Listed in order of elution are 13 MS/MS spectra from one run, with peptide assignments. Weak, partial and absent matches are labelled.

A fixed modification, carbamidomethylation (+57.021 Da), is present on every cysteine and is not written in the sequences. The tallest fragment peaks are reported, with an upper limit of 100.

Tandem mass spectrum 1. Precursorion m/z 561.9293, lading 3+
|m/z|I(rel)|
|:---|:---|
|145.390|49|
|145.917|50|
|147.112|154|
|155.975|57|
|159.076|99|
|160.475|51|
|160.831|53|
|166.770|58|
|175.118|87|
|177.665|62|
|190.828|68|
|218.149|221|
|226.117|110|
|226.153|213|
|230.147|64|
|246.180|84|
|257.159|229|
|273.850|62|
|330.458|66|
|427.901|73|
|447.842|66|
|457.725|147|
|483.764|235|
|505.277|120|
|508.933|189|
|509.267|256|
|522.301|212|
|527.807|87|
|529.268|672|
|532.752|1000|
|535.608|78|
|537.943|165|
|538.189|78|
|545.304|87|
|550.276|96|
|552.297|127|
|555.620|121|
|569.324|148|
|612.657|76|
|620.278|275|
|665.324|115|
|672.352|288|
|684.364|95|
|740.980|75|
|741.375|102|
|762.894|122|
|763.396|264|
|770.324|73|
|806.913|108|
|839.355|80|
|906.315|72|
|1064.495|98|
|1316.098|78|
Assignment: unidentified

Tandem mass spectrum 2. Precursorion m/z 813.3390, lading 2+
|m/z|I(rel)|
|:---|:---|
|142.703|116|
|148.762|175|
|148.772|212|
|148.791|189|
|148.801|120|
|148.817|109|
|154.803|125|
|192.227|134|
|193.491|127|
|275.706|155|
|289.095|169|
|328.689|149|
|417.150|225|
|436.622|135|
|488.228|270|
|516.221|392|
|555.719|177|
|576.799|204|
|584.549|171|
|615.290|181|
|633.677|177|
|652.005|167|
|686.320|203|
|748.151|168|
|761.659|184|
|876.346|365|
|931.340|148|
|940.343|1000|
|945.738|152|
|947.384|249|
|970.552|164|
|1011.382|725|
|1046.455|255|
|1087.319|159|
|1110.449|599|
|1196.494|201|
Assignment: AGCQVVAPSDM[Oxidation]M[Oxidation]DGR, probability 0.90
Elemental formula: C62H104N20O25S3
Mass error: -0.6 ppm
Bond coverage: 5 of 14
From protein: Delta-aminolevulinic acid dehydratase (ALAD, P13716)
Order not shown by the fragments: A1-C3, P8-R15
Labelled peaks:
b(3) 289.095
b(4) 417.150
a(5) 488.228
b(5) 516.221
b(6) 615.290
b(7) 686.320
y(8)-64 876.346
y(8) 940.343
y(9)-64 947.384
y(9) 1011.382
y(10)-64 1046.455
y(10) 1110.449

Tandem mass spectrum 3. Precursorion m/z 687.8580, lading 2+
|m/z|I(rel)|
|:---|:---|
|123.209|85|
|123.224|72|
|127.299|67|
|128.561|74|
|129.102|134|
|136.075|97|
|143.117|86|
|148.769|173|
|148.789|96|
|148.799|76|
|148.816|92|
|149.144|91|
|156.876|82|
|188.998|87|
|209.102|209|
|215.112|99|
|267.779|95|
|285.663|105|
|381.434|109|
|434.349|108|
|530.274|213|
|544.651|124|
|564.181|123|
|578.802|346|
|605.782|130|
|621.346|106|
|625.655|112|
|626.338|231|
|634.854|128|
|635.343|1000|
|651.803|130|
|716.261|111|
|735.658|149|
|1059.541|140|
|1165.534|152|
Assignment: unassigned

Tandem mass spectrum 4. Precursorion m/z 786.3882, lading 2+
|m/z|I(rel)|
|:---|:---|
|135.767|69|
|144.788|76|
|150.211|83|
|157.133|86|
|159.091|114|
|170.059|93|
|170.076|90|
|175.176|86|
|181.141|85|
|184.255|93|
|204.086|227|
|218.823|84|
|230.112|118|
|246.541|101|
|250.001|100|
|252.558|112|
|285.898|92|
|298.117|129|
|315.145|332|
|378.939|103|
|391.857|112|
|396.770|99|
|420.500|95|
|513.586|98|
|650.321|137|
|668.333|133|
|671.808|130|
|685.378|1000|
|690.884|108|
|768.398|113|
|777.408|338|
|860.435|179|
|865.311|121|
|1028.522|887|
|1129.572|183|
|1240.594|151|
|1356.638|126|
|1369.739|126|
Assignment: WQQTPAPTDTEAVK, probability 0.90
Elemental formula: C69H106N18O24
Mass error: -0.6 ppm
Bond coverage: 4 of 13
From protein: Dystonin (DST, Q03001)
Order not shown by the fragments: W1-Q2, P5-A6, P7-K14
Labelled peaks:
imm. W 159.091
b(2)-17 298.117
b(2) 315.145
y(8) 860.435
y(10) 1028.522
y(11) 1129.572
y(12)-17 1240.594

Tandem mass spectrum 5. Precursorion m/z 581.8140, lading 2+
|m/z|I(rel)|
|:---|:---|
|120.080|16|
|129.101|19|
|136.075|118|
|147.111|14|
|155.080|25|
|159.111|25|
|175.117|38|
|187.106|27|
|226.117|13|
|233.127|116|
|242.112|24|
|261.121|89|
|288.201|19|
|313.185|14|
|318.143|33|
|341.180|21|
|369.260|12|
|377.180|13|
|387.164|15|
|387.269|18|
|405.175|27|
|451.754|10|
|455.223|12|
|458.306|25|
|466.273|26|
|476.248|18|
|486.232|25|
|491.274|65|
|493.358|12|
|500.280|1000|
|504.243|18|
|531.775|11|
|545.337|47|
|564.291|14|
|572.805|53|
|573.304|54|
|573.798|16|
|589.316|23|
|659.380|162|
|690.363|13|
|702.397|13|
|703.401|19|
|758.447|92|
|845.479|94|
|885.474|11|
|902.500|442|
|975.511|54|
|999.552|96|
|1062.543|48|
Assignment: YPGSVNSAVLR, probability 0.99
Elemental formula: C51H83N15O16
Mass error: -0.7 ppm
Bond coverage: 10 of 10
From protein: Neurofascin (NFASC, O94856)
Order not shown by the fragments: none
Labelled peaks:
imm. Y 136.075
internal PG 155.080
internal SV-28 159.111
y(1) 175.117
internal SV 187.106
a(2) 233.127
internal PGS 242.112
b(2) 261.121
y(2) 288.201
b(3) 318.143
internal PGSV 341.180
y(3)-18 369.260
a(4) 377.180
b(4)-18 387.164
y(3) 387.269
b(4) 405.175
y(9)^2+ 451.754
internal PGSVN 455.223
y(4) 458.306
a(5) 476.248
b(5)-18 486.232
y(10)-18^2+ 491.274
y(10)^2+ 500.280
b(5) 504.243
y(5) 545.337
prec-18^2+ 572.805
prec-17^2+ 573.304
y(6) 659.380
y(7) 758.447
y(8) 845.479
y(9)-17 885.474
y(9) 902.500
y(10) 999.552

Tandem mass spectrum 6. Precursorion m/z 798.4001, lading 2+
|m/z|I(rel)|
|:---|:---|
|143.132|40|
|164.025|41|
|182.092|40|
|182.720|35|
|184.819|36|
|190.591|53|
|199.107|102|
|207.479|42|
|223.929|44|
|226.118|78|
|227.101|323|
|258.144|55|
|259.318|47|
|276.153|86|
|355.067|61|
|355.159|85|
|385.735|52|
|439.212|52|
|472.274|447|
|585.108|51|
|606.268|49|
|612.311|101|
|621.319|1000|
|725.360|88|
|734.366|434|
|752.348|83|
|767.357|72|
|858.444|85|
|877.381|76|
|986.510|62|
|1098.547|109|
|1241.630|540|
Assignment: GAPEPGTQDASIPVEK, probability 0.90
Elemental formula: C68H110N18O26
Mass error: +1.1 ppm
Bond coverage: 6 of 15
From protein: NAD-dependent protein deacylase sirtuin-5, mitochondrial (SIRT5, Q9NXA8)
Order not shown by the fragments: G1-A2, P5-T7, Q8-I12, P13-V14, E15-K16
Labelled peaks:
internal PE-28 199.107
b(3) 226.118
internal PE 227.101
y(2)-18 258.144
y(2) 276.153
b(4) 355.159
y(4) 472.274
y(12)-18^2+ 612.311
y(12)^2+ 621.319
y(14)-18^2+ 725.360
y(14)^2+ 734.366
y(9) 986.510
y(12) 1241.630

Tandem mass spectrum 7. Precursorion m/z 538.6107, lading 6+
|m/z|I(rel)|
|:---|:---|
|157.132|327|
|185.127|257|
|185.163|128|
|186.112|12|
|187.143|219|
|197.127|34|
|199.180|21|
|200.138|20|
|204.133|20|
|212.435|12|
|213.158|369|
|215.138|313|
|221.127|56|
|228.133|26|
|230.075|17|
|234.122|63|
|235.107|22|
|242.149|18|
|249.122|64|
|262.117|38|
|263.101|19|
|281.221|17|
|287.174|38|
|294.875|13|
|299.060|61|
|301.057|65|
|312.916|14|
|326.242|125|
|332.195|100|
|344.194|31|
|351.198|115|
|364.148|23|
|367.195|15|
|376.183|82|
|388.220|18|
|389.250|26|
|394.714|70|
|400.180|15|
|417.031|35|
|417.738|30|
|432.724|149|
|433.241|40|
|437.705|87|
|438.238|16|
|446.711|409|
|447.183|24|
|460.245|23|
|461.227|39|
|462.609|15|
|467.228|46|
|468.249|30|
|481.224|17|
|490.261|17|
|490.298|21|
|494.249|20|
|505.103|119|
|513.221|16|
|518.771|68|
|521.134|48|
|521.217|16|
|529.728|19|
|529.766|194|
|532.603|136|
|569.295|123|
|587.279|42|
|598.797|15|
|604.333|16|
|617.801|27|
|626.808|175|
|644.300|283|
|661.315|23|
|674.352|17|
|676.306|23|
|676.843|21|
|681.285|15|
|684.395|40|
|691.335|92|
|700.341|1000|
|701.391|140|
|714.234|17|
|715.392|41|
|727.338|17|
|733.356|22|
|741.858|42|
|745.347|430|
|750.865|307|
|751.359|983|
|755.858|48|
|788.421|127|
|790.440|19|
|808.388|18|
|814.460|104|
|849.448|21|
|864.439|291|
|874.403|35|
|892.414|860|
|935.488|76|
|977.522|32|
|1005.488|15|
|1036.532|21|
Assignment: unidentified

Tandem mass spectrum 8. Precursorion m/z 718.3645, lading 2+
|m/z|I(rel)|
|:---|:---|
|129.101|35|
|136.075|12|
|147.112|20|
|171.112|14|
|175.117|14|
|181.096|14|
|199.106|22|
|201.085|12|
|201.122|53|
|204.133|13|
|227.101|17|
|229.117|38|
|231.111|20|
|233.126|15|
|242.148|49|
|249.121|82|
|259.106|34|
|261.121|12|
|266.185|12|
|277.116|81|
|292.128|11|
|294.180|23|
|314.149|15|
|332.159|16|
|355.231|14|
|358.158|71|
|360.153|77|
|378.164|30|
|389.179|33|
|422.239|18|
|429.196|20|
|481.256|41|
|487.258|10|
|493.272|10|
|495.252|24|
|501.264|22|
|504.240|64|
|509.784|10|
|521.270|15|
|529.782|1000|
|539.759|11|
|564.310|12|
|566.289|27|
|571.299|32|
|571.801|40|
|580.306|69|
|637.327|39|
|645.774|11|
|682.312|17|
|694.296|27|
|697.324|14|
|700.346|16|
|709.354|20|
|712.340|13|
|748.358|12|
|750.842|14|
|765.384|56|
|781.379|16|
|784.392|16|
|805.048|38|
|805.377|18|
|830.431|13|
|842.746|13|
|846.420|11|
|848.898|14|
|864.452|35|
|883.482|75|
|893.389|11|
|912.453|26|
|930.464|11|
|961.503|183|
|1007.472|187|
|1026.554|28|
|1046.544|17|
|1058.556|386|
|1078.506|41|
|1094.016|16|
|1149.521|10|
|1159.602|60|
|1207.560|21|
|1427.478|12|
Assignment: EFLSHLEEYLR, probability 0.90
Elemental formula: C66H98N16O20
Mass error: +0.1 ppm
Bond coverage: 4 of 10
From protein: Activity-regulated cytoskeleton-associated protein (ARC, Q7LC44)
Order not shown by the fragments: E1-F2, L3-L6, E8-L10
Labelled peaks:
imm. Y 136.075
y(1) 175.117
a(2) 249.121
b(2)-18 259.106
b(2) 277.116
y(9)-18^2+ 571.299
y(9)-17^2+ 571.801
y(4) 580.306
y(5) 709.354
y(9) 1159.602

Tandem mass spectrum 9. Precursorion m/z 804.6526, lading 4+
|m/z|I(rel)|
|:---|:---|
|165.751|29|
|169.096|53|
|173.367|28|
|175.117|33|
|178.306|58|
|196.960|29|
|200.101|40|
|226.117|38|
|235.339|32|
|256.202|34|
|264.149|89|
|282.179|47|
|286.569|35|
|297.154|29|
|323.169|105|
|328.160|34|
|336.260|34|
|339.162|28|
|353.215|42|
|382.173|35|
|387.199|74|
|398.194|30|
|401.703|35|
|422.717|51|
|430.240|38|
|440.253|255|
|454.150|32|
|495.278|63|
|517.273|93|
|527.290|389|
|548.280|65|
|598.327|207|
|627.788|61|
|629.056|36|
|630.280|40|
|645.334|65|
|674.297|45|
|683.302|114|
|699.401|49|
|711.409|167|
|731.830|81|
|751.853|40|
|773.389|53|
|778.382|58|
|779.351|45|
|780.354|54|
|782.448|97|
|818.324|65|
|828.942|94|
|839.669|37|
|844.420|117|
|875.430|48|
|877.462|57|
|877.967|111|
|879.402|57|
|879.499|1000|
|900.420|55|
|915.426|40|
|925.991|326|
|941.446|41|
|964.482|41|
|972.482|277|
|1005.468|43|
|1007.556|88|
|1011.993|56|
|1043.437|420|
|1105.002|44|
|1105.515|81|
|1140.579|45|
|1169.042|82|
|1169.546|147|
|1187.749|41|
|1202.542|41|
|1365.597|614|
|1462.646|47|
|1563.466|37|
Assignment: YSEATEHPGAPPQPPPPQQQAQPALAPPSAR, probability 0.99
Elemental formula: C142H215N41O45
Mass error: +0.5 ppm
Bond coverage: 14 of 30
From protein: Microtubule-associated protein 6 (MAP6, Q96JE9)
Order not shown by the fragments: Y1-H7, P8-A10, P11-Q13, P16-Q19, Q20-A21, P28-A30
Labelled peaks:
internal AP 169.096
y(1) 175.117
internal QA 200.101
internal PQ 226.117
y(5)^2+ 264.149
internal PAL 282.179
internal AQP 297.154
internal PPQ 323.169
internal QQA 328.160
internal PALA 353.215
y(4) 430.240
y(9)^2+ 440.253
y(10)-18^2+ 495.278
internal PPQPP 517.273
y(5) 527.290
internal PPPQQ 548.280
y(6) 598.327
internal PPPPQQ 645.334
b(13)-18^2+ 674.297
b(13)^2+ 683.302
y(7) 711.409
b(14)^2+ 731.830
b(15)^2+ 780.354
y(8) 782.448
b(7) 818.324
y(16)^2+ 828.942
y(17)^2+ 877.462
y(17)^2+ M+1 877.967
y(9) 879.499
y(18)^2+ 925.991
b(19)^2+ 1005.468
y(10) 1007.556
b(10) 1043.437
b(21)^2+ 1105.002
b(22)^2+ 1169.042
b(22)^2+ M+1 1169.546
b(13) 1365.597
b(14) 1462.646

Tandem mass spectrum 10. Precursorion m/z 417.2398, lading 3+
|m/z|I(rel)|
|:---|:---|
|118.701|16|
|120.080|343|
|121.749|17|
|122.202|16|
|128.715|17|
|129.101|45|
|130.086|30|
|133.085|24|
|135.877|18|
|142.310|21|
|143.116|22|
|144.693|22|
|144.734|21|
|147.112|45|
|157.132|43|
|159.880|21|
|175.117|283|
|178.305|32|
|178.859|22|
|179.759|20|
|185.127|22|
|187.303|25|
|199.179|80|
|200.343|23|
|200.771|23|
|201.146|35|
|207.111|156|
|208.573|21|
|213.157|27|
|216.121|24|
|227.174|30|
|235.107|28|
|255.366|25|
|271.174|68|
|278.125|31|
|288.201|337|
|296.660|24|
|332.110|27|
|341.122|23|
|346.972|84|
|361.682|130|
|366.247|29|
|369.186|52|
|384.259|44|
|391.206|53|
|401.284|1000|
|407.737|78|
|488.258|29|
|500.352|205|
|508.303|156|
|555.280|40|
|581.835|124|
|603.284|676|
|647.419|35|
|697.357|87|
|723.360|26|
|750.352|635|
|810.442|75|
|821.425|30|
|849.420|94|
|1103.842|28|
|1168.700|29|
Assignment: SFRPDFVLIR, probability 0.99
Elemental formula: C59H92N16O14
Mass error: -0.3 ppm
Bond coverage: 9 of 9
From protein: Synapsin-2 (SYN2, Q92777)
Order not shown by the fragments: none
Labelled peaks:
imm. F 120.080
y(1) 175.117
internal LI-28 199.179
y(3)^2+ 201.146
a(2) 207.111
internal VL 213.157
internal LI 227.174
b(2) 235.107
y(2)-17 271.174
y(2) 288.201
internal RPD 369.186
y(3)-17 384.259
b(3) 391.206
y(3) 401.284
b(4) 488.258
y(4) 500.352
y(8)^2+ 508.303
y(9)^2+ 581.835
b(5) 603.284
y(5) 647.419
b(6) 750.352
a(7) 821.425
b(7) 849.420

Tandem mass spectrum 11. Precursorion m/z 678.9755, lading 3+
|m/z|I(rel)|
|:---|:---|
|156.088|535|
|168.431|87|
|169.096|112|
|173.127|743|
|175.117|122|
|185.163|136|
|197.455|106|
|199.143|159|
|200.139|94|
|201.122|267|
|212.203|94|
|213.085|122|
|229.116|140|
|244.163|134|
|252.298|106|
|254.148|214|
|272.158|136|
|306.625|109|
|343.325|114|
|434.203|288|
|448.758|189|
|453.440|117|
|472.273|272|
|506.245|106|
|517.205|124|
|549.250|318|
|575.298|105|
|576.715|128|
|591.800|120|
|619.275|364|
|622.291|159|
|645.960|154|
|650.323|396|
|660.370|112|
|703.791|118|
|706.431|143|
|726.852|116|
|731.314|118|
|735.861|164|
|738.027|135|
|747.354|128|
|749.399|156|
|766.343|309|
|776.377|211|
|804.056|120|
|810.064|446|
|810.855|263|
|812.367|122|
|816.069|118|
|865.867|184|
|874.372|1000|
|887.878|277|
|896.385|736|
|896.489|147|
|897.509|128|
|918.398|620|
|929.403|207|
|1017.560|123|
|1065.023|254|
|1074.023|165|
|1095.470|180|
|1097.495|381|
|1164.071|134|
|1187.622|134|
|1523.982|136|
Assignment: unknown

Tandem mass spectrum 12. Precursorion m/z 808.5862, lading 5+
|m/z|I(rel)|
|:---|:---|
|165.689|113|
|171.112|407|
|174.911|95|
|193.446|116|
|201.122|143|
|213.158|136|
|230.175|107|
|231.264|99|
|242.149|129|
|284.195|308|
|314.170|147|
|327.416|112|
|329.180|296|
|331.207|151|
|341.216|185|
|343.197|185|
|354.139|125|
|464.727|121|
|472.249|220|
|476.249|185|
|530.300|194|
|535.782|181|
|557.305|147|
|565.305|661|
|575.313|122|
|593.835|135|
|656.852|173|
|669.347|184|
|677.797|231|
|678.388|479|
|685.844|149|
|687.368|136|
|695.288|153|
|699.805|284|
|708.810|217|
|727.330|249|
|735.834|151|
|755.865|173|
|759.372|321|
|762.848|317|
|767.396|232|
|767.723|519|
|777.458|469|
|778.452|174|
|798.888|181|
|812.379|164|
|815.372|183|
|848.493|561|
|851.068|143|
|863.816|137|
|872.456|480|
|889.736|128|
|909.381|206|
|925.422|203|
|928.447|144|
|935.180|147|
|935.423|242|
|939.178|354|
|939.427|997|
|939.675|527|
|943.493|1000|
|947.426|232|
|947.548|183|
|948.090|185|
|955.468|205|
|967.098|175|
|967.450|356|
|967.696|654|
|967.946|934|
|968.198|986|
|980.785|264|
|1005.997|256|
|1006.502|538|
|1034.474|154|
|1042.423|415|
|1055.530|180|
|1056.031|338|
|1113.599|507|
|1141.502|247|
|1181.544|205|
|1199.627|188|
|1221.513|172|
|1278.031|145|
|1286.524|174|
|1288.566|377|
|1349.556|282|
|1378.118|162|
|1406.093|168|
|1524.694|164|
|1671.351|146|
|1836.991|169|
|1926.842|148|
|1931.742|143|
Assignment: unknown

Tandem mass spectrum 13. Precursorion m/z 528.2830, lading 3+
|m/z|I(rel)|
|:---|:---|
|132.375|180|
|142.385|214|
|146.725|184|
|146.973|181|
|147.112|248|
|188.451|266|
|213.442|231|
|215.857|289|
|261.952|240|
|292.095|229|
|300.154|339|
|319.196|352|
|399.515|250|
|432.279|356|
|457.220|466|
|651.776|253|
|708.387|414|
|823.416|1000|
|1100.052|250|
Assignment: ADLIFTVDFEIATK, probability 0.90
Elemental formula: C74H115N15O23
Mass error: -1.2 ppm
Bond coverage: 6 of 13
From protein: Cytoplasmic dynein 1 heavy chain 1 (DYNC1H1, Q14204)
Order not shown by the fragments: A1-L3, I4-V7, F9-E10, A12-T13
Labelled peaks:
y(1) 147.112
b(3) 300.154
y(3) 319.196
y(4) 432.279
y(6) 708.387
y(7) 823.416

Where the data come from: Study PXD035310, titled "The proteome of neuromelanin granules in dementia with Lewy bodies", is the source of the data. Sample source (organism): Homo sapiens. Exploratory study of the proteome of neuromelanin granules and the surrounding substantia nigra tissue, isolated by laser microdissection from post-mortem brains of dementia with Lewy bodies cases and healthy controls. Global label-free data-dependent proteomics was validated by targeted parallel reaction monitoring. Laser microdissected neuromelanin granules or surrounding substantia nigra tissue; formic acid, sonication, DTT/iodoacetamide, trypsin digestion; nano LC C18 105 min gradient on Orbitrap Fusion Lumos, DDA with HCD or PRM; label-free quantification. Proteins were subjected to digestion with trypsin. Acquisition details: instrument Orbitrap Fusion Lumos, fragmentation HCD.